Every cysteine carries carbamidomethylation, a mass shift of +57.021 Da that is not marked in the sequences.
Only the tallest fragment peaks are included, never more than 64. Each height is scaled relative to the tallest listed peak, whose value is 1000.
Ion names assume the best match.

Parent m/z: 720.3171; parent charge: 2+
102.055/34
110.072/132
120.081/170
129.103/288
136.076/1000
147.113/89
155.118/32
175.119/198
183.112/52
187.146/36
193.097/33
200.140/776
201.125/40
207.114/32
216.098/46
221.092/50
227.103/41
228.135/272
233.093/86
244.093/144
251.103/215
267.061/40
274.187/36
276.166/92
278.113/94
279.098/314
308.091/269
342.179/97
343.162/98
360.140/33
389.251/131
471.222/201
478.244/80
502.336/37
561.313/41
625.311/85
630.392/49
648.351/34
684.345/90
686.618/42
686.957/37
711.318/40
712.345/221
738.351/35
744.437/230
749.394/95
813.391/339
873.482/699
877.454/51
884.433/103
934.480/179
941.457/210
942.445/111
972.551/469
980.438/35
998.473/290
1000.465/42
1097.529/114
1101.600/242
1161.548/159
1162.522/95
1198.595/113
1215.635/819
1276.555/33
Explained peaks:
Imm-F 120.081
Imm-Y 136.076
y1 175.119
a2 251.103
y2 274.187
int(YGG) 278.113
b2 279.098
y4 478.244
y5-CH4SO 561.313
y5 625.311
parent-H2O^2+ 711.318
y6 712.345
y7-CH4SO 749.394
y7 813.391
y9-CH4SO 877.454
y8 884.433
y10-CH4SO 934.480
y9 941.457
y10 998.473
y11 1161.548
y12 1276.555
Peptide call: YDYGGATSFGM[Oxidation]VR (99%)
Mods: oxidation on M11 | Monoisotopic mass: 1438.6187 Da | Explained intensity: 38% | Bond coverage: 11 of 12 | Neutral mass: 1438.620 Da | Residues the ladder does not order: G10-M11

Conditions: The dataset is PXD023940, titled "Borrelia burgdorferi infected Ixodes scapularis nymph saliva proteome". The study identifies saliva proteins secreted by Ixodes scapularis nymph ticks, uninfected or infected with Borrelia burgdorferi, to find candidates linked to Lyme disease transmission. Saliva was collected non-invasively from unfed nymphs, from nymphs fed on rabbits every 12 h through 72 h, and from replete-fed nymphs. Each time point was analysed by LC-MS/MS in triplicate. The proteins had been digested by trypsin. Source instrument: Q Exactive.